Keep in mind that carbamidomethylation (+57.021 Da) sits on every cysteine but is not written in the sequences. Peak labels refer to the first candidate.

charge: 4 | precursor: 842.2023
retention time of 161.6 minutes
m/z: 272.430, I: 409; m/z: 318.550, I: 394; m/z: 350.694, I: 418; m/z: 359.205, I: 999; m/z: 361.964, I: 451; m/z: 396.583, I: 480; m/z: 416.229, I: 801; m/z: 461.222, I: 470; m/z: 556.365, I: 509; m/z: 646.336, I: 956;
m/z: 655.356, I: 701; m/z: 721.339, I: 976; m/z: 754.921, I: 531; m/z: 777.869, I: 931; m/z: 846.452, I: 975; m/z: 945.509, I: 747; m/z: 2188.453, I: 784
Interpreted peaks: 359.205: y3, 416.229: y4, 646.336: y6, 721.339: b13^2+, 846.452: y8
Ranking:
#1 VNLIGEHTDYNQGLVLPMALELVTVMVGSPR - 60%

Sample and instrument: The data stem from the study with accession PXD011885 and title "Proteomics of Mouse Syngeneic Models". Derived from Mus musculus. Protease for the digest: trypsin. Acquisition: HCD on Q Exactive.